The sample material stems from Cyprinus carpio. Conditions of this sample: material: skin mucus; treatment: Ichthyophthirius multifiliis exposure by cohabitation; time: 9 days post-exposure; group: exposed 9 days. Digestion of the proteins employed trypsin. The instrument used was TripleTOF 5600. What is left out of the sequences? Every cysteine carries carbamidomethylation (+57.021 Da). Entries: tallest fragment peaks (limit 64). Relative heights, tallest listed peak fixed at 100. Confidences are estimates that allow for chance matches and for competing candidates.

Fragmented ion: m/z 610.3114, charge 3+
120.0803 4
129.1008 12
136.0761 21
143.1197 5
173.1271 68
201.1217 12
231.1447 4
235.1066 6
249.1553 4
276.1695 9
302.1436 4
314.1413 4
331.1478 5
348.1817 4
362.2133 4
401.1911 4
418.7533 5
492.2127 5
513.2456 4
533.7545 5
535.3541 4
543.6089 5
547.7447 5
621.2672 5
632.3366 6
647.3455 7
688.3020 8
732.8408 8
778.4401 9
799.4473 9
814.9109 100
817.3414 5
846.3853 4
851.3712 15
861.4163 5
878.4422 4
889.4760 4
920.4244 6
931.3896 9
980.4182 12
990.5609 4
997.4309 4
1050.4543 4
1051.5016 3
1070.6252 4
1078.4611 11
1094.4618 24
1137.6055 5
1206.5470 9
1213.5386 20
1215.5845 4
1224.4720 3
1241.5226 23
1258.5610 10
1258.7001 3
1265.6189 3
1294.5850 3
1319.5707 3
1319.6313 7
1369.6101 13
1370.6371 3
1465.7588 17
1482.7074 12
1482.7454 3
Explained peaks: y(4) at 535.3541 | y(6) +EN at 778.4401 | y(9) +FPD at 1137.6055 | y(10)²⁺ +R at 647.3455 | y(12) +GD at 1465.7588 | y(13)²⁺ +Y at 814.9109 | y(13)³⁺ at 543.6089 | b(2) +SI at 201.1217 | b(9) at 1051.5016 | b(11) +EN at 1294.5850 | a(2) at 173.1271 | internal FK at 276.1695 | immonium F at 120.0803 | immonium Y at 136.0761
Candidate sequences:
- SIYGDRFPDENFKLK [probable, 90%]
Theoretical neutral mass: 1827.9155 Da
Precursor mass error: -1.7 ppm
Bond coverage: 6 of 14
Neutral mass: 1827.912 Da